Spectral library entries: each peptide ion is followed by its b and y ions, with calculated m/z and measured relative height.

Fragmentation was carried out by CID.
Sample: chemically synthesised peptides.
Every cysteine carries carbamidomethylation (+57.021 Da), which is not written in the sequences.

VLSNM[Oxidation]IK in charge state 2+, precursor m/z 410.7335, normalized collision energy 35
- 147.113 | 769 y(1)
- 213.160 | 60 b(2)
- 260.197 | 999 y(2)
- 261.141 | 999 y(4)²⁺
- 300.192 | 30 b(3)
- 304.657 | 30 y(5)²⁺
- 361.199 | 559 y(6)²⁺
- 414.235 | 20 b(4)
- 521.275 | 110 y(4)
- 561.270 | 450 b(5)
- 608.307 | 20 y(5)
- 674.354 | 539 b(6)

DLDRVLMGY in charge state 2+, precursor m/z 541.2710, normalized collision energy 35
- 182.081 | 160 y(1)
- 229.118 | 40 b(2)
- 239.103 | 509 y(2)
- 344.145 | 10 b(3)
- 370.143 | 539 y(3)
- 422.223 | 30 b(7)²⁺
- 450.734 | 90 b(8)²⁺
- 483.227 | 110 y(4)
- 483.758 | 20 y(8)²⁺
- 500.246 | 40 b(4)
- 582.296 | 40 y(5)
- 599.315 | 110 b(5)
- 712.399 | 699 b(6)
- 738.397 | 30 y(6)
- 843.439 | 999 b(7)
- 853.424 | 150 y(7)
- 900.461 | 270 b(8)

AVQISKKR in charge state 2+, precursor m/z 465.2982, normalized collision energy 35
- 171.113 | 160 b(2)
- 175.119 | 420 y(1)
- 259.674 | 20 y(4)²⁺
- 299.171 | 579 b(3)
- 303.214 | 240 y(2)
- 314.195 | 60 b(6)²⁺
- 316.216 | 50 y(5)²⁺
- 378.242 | 100 b(7)²⁺
- 380.245 | 999 y(6)²⁺
- 412.255 | 340 b(4)
- 429.780 | 380 y(7)²⁺
- 431.309 | 210 y(3)
- 499.287 | 200 b(5)
- 518.341 | 839 y(4)
- 627.382 | 90 b(6)
- 631.425 | 889 y(5)
- 755.477 | 280 b(7)
- 759.484 | 609 y(6)
- 858.552 | 10 y(7)

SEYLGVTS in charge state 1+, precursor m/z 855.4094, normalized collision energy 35
- 380.145 | 60 b(3)
- 476.271 | 60 y(5)
- 493.229 | 70 b(4)
- 550.251 | 100 b(5)
- 639.335 | 120 y(6)
- 649.319 | 999 b(6)
- 750.367 | 589 b(7)

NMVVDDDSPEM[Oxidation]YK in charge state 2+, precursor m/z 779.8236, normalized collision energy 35
- 246.091 | 130 b(2)
- 310.176 | 90 y(2)
- 345.159 | 529 b(3)
- 444.228 | 170 b(4)
- 457.212 | 40 y(3)
- 559.254 | 40 b(5)
- 586.254 | 20 y(4)
- 607.748 | 40 y(10)²⁺
- 657.282 | 150 y(11)²⁺
- 674.281 | 60 b(6)
- 683.307 | 370 y(5)
- 722.802 | 30 y(12)²⁺
- 770.339 | 330 y(6)
- 789.308 | 20 b(7)
- 876.340 | 170 b(8)
- 885.366 | 130 y(7)
- 1000.393 | 150 y(8)
- 1102.436 | 40 b(10)
- 1115.420 | 789 y(9)
- 1214.488 | 999 y(10)
- 1249.471 | 80 b(11)
- 1313.557 | 310 y(11)
- 1412.534 | 60 b(12)

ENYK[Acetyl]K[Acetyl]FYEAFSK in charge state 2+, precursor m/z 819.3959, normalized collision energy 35
- 234.145 | 50 y(2)
- 381.213 | 210 y(3)
- 407.156 | 50 b(3)
- 452.250 | 290 y(4)
- 531.269 | 10 y(8)²⁺
- 577.262 | 110 b(4)
- 581.293 | 420 y(5)
- 593.774 | 10 b(8)²⁺
- 616.322 | 150 y(9)²⁺
- 697.853 | 300 y(10)²⁺
- 744.356 | 629 y(6)
- 746.343 | 30 b(11)²⁺
- 747.367 | 120 b(5)
- 754.875 | 30 y(11)²⁺
- 891.425 | 999 y(7)
- 894.436 | 70 b(6)
- 1057.499 | 60 b(7)
- 1061.530 | 739 y(8)
- 1186.542 | 60 b(8)
- 1231.636 | 140 y(9)
- 1257.579 | 50 b(9)
- 1394.699 | 50 y(10)
- 1404.647 | 80 b(10)
- 1491.679 | 20 b(11)

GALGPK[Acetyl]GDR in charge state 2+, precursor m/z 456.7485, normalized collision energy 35
- 175.119 | 20 y(1)
- 242.150 | 150 b(3)
- 290.146 | 20 y(2)
- 299.171 | 160 b(4)
- 307.666 | 150 y(5)²⁺
- 336.177 | 559 y(6)²⁺
- 347.167 | 160 y(3)
- 392.719 | 999 y(7)²⁺
- 428.238 | 20 y(8)²⁺
- 517.273 | 10 y(4)
- 566.330 | 110 b(6)
- 614.326 | 430 y(5)
- 623.351 | 10 b(7)
- 671.347 | 709 y(6)
- 738.378 | 30 b(8)
- 784.431 | 50 y(7)

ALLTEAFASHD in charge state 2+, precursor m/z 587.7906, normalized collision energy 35
- 185.128 | 130 b(2)
- 271.104 | 180 y(2)
- 288.624 | 10 y(5)²⁺
- 298.213 | 190 b(3)
- 324.143 | 20 y(6)²⁺
- 358.136 | 380 y(3)
- 388.664 | 30 y(7)²⁺
- 399.260 | 230 b(4)
- 429.173 | 599 y(4)
- 439.188 | 40 y(8)²⁺
- 495.730 | 509 y(9)²⁺
- 521.272 | 739 b(10)²⁺
- 528.303 | 360 b(5)
- 552.272 | 170 y(10)²⁺
- 576.241 | 749 y(5)
- 599.340 | 260 b(6)
- 647.278 | 769 y(6)
- 746.408 | 470 b(7)
- 776.321 | 599 y(7)
- 817.445 | 320 b(8)
- 877.369 | 999 y(8)
- 904.477 | 170 b(9)
- 990.453 | 729 y(9)
- 1041.536 | 40 b(10)

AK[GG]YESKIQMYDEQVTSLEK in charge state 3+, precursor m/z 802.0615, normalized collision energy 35
- 276.155 | 10 y(2)
- 314.182 | 90 b(2)
- 389.239 | 30 y(3)
- 402.727 | 10 y(7)²⁺
- 467.248 | 20 y(8)²⁺
- 467.753 | 40 b(7)²⁺
- 476.271 | 150 y(4)
- 477.246 | 120 b(3)
- 524.761 | 10 y(9)²⁺
- 531.783 | 100 b(8)²⁺
- 577.319 | 230 y(5)
- 597.303 | 130 b(9)²⁺
- 606.288 | 90 b(4)
- 671.813 | 70 y(11)²⁺
- 676.388 | 180 y(6)
- 678.834 | 230 b(10)²⁺
- 693.320 | 40 b(5)
- 735.843 | 20 y(12)²⁺
- 736.348 | 210 b(11)²⁺
- 821.415 | 40 b(6)
- 856.432 | 40 y(14)²⁺
- 864.898 | 150 b(13)²⁺
- 899.948 | 200 y(15)²⁺
- 914.433 | 230 b(14)²⁺
- 933.489 | 160 y(8)
- 934.499 | 150 b(7)
- 964.957 | 210 b(15)²⁺
- 1008.473 | 40 b(16)²⁺
- 1046.001 | 999 y(17)²⁺
- 1048.516 | 280 y(9)
- 1062.558 | 60 b(8)
- 1065.015 | 80 b(17)²⁺
- 1129.536 | 160 b(18)²⁺
- 1193.598 | 50 b(9)
- 1211.579 | 200 y(10)
- 1342.620 | 100 y(11)
- 1470.678 | 20 y(12)
- 1471.689 | 30 b(11)

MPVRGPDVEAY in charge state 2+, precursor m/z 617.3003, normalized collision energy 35
- 182.081 | 80 y(1)
- 229.101 | 20 b(2)
- 253.118 | 140 y(2)
- 328.169 | 50 b(3)
- 377.189 | 40 b(7)²⁺
- 382.161 | 30 y(3)
- 426.723 | 50 b(8)²⁺
- 453.719 | 20 y(8)²⁺
- 481.229 | 50 y(4)
- 484.270 | 90 b(4)
- 491.245 | 360 b(9)²⁺
- 503.254 | 10 y(9)²⁺
- 526.763 | 999 b(10)²⁺
- 541.292 | 30 b(5)
- 551.780 | 160 y(10)²⁺
- 596.256 | 20 y(5)
- 693.309 | 30 y(6)
- 750.330 | 60 y(7)
- 753.371 | 160 b(7)
- 852.440 | 270 b(8)
- 906.432 | 60 y(8)
- 981.482 | 330 b(9)
- 1005.500 | 40 y(9)
- 1052.519 | 180 b(10)
- 1102.553 | 50 y(10)

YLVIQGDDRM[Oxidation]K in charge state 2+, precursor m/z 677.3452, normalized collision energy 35
- 277.155 | 829 b(2)
- 294.148 | 60 y(2)
- 340.655 | 30 y(5)²⁺
- 369.166 | 20 y(6)²⁺
- 376.223 | 769 b(3)
- 433.195 | 140 y(7)²⁺
- 450.249 | 559 y(3)
- 489.307 | 699 b(4)
- 530.775 | 220 b(9)²⁺
- 539.271 | 999 y(9)²⁺
- 565.276 | 559 y(4)
- 595.814 | 370 y(10)²⁺
- 604.292 | 150 b(10)²⁺
- 617.366 | 250 b(5)
- 680.303 | 20 y(5)
- 737.325 | 989 y(6)
- 789.414 | 230 b(7)
- 865.383 | 739 y(7)
- 904.441 | 280 b(8)
- 978.467 | 609 y(8)
- 1060.542 | 140 b(9)
- 1077.536 | 260 y(9)
- 1190.620 | 20 y(10)
- 1207.578 | 100 b(10)

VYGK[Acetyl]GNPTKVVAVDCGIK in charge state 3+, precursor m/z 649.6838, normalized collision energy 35
- 245.637 | 20 b(4)²⁺
- 260.197 | 20 y(2)
- 263.139 | 80 b(2)
- 296.642 | 10 y(5)²⁺
- 317.218 | 30 y(3)
- 320.160 | 10 b(3)
- 331.169 | 10 b(6)²⁺
- 381.694 | 40 y(7)²⁺
- 431.229 | 60 y(8)²⁺
- 477.249 | 80 y(4)
- 480.763 | 50 y(9)²⁺
- 490.266 | 60 b(4)
- 494.267 | 130 b(9)²⁺
- 543.801 | 509 b(10)²⁺
- 544.810 | 140 y(10)²⁺
- 547.287 | 30 b(5)
- 592.276 | 160 y(5)
- 593.335 | 619 b(11)²⁺
- 595.334 | 50 y(11)²⁺
- 628.854 | 390 b(12)²⁺
- 661.330 | 70 b(6)
- 678.388 | 100 b(13)²⁺
- 691.344 | 370 y(6)
- 700.882 | 30 y(13)²⁺
- 729.393 | 180 y(14)²⁺
- 735.901 | 70 b(14)²⁺
- 758.383 | 30 b(7)
- 762.381 | 999 y(7)
- 814.445 | 60 y(15)²⁺
- 815.917 | 40 b(15)²⁺
- 842.956 | 829 y(16)²⁺
- 844.427 | 140 b(16)²⁺
- 859.431 | 919 b(8)
- 861.450 | 290 y(8)
- 900.969 | 250 b(17)²⁺
- 924.488 | 100 y(17)²⁺
- 960.518 | 120 y(9)
- 987.526 | 80 b(9)
- 1086.594 | 140 b(10)
- 1088.613 | 10 y(10)
- 1185.663 | 10 b(11)

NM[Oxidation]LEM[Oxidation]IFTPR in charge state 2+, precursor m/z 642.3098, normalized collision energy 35
- 262.086 | 240 b(2)
- 272.172 | 500 y(2)
- 373.219 | 999 y(3)
- 375.170 | 110 b(3)
- 390.707 | 10 y(6)²⁺
- 504.212 | 130 b(4)
- 511.771 | 10 y(8)²⁺
- 520.288 | 410 y(4)
- 585.288 | 130 y(9)²⁺
- 633.372 | 609 y(5)
- 651.248 | 50 b(5)
- 764.332 | 230 b(6)
- 780.407 | 290 y(6)
- 909.450 | 450 y(7)
- 911.400 | 699 b(7)
- 1012.448 | 430 b(8)
- 1022.534 | 639 y(8)
- 1109.501 | 10 b(9)